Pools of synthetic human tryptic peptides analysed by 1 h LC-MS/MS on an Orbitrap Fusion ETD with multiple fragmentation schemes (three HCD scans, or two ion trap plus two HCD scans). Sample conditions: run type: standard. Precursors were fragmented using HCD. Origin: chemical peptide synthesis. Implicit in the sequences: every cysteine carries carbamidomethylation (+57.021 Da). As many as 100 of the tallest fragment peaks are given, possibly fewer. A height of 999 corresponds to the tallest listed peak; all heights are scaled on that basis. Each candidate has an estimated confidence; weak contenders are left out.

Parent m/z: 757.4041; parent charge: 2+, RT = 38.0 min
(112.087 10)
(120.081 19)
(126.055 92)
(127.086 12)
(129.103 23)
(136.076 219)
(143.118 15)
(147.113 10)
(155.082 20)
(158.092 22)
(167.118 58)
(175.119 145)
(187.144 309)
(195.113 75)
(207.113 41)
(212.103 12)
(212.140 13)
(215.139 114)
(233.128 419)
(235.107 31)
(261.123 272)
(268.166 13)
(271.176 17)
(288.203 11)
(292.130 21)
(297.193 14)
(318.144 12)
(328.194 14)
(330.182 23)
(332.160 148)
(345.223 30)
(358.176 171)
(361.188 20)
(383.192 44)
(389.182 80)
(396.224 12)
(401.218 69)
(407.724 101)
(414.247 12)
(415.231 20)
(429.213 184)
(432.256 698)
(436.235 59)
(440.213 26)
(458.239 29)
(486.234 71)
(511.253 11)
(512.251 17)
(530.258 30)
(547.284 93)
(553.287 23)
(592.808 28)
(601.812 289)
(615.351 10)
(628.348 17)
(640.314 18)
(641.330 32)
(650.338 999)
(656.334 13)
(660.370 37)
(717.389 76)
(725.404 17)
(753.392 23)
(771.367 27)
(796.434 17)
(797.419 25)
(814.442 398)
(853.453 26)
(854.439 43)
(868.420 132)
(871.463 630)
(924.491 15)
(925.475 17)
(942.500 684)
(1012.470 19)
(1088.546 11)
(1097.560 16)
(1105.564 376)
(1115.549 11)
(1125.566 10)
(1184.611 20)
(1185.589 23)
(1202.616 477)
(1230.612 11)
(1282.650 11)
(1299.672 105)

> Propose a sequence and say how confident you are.
TLPPYAGPGLDSGLR (99%)

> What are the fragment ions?
y13²⁺ = 650.338, y4 = 432.256, y10 = 942.500, y9 = 871.463, y12 = 1202.616, internal PY-CO = 233.128, y8 = 814.442, y11 = 1105.564, a2 = 187.144, y12²⁺ = 601.812, internal PY = 261.123, immonium Y = 136.076, internal PPYA = 429.213, internal PPY = 358.176, internal PYA = 332.160, y1 = 175.119, b2 = 215.139, y13 = 1299.672, y8²⁺ = 407.724, y5 = 547.284, internal PYAG = 389.182, y7 = 717.389, internal PP = 195.113, internal PPYAG = 486.234, y9²⁺ = 436.235, internal PP-CO = 167.118, internal PGLD = 383.192, b9 = 854.439, internal YA-CO = 207.113, y6 = 660.370, y13-H2O²⁺ = 641.330, internal YA = 235.107, y5-NH3 = 530.258, y3 = 345.223, y12-H2O²⁺ = 592.808, y9-H2O = 853.453, b8 = 797.419, y11²⁺ = 553.287, y12-NH3 = 1185.589, y1-NH3 = 158.092, internal YAG = 292.130, y4-NH3 = 415.231, internal GP = 155.082, y12-H2O = 1184.611, y10-NH3 = 925.475, y2-NH3 = 271.176, y8-H2O = 796.434, y10-H2O = 924.491, y3-NH3 = 328.194, internal PGL = 268.166, internal GP-CO = 127.086, internal GPG = 212.103, y4-H2O = 414.247, y2 = 288.203, y11-NH3 = 1088.546, y13-NH3 = 1282.650, immonium R-NH3 = 112.087

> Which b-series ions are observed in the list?
b2, b8 and b9.

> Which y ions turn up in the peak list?
y1, y2, y3, y4, y5, y6, y7, y8, y9, y10, y11, y12 and y13.

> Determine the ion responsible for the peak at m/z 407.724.
The ion y8²⁺ gives the peak at m/z 407.724; it corresponds to the last 8 residues (PGLDSGLR), charge 2+.

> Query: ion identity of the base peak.
m/z 650.338 is labelled y13²⁺, which refers to the last 13 residues (PPYAGPGLDSGLR), charge 2+.